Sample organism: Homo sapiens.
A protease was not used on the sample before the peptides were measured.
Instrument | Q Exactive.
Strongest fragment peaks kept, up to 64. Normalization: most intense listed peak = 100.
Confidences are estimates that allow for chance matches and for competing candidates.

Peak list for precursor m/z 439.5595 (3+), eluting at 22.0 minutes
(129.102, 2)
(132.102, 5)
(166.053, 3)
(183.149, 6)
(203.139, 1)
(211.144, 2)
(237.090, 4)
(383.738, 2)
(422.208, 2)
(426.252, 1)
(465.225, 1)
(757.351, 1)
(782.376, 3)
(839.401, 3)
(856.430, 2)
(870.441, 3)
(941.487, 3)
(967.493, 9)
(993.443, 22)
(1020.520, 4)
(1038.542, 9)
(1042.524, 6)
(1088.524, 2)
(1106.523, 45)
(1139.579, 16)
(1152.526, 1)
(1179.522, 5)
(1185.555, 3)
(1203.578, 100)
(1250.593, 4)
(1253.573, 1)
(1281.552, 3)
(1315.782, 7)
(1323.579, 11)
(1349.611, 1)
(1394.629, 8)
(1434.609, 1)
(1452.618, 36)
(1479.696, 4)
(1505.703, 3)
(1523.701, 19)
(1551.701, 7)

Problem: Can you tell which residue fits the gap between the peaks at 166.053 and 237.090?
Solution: The match is alanine (A): gap 71.037, residue mass 71.037.

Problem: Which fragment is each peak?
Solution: y12 = 1203.58, y11 = 1106.52, y10 = 993.44, y12-CH4SO = 1139.58, y11-CH4SO = 1042.52, a2 = 183.15, y2 = 237.09, y1 = 166.05, b2 = 211.14, y11-H2O = 1088.52, y4 = 422.21

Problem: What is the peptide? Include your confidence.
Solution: LPIDRGGGEGKAM[Oxidation]
Confidence in the match: confident

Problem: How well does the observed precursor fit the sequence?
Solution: The m/z should be 439.5591 in theory, so the error is +0.9 ppm.

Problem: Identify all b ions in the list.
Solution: b2.